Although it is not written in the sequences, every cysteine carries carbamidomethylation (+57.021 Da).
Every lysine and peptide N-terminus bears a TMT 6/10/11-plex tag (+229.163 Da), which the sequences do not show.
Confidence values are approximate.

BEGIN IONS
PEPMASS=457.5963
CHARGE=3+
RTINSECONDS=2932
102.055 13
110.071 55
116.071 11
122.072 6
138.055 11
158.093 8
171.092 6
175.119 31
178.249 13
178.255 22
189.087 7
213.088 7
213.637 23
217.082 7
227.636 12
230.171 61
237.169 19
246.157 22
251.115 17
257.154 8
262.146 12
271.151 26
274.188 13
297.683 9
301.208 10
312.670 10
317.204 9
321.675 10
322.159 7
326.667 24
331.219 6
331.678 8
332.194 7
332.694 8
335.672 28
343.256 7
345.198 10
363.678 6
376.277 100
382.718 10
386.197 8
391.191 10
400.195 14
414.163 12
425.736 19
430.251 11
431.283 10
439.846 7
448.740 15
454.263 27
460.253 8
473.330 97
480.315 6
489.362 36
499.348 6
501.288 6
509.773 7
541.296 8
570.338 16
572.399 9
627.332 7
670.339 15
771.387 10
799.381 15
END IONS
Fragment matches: 376.277 [y1 +K] | 473.330 [y2 +P] | 237.169 [y2^2+] | 572.399 [y3 +V] | 317.204 [b1 +S] | 454.263 [b2 +H] | 227.636 [b2^2+] | 541.296 [b3 +S] | 271.151 [b3^2+] | 670.339 [b4 +E] | 335.672 [b4^2+] | 799.381 [b5 +E] | 400.195 [b5^2+] | 262.146 [b3-H2O^2+] | 326.667 [b4-H2O^2+] | 391.191 [b5-H2O^2+] | 771.387 [a5] | 189.087 [internal SE-CO] | 217.082 [internal SE] | 102.055 [imm. E] | 110.071 [imm. H] | 230.171 [intact tag]
First choice: SHSEEVPK (99%)
Modified residues: only the fixed ones; Elemental formula: C54[13C]8H101N13[15N]2O19; Precursor mass error: +4.6 ppm; Explained intensity: 55%; Bond coverage: 7 of 7; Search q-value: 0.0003; Protein: histidine kinase (Dhaf_3229, B8G1J5); Location: 192-199; Neutral mass: 1369.767 Da; Stretches of unproven order: none

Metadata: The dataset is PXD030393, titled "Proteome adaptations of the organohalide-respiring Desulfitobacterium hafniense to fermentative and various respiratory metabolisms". Sampled organism(s): Desulfitobacterium hafniense DCB-2. The sample: strain: DCB-2; material: cells; extract: OFF-Gel peptide fraction; fraction: 05. Cleaved with trypsin. Which instrument and fragmentation? Orbitrap Fusion Lumos and HCD.